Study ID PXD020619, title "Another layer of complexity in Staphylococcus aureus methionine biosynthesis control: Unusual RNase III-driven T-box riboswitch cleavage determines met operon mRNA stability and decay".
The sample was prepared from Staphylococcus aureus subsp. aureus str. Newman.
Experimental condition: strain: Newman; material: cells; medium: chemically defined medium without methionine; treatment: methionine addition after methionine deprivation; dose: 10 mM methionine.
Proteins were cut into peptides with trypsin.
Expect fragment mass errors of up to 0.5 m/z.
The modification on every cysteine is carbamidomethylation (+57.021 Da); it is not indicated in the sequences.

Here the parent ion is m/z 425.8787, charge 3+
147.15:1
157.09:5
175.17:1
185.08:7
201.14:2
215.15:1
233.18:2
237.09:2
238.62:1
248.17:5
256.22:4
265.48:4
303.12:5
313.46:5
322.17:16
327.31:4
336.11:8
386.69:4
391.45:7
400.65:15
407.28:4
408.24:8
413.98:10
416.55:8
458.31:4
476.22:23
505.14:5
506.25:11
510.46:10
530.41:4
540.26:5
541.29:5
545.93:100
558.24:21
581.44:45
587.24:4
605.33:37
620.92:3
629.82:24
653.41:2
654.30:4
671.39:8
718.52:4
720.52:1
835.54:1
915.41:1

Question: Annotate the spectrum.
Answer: [(147.15, "y1"), (476.22, "y4"), (605.33, "y5"), (303.12, "y5^2+"), (718.52, "y6"), (558.24, "b4"), (671.39, "b5"), (336.11, "b5^2+"), (400.65, "b6^2+"), (915.41, "b7"), (540.26, "b4-H2O"), (541.29, "b4-NH3"), (653.41, "b5-H2O"), (654.30, "b5-NH3"), (327.31, "b5-H2O^2+")]

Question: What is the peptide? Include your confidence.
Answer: QHEYLEDITK [99%]

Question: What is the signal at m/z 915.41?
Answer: You are looking at b7 at m/z 915.41, which corresponds to the first 7 residues (QHEYLED), charge 1+.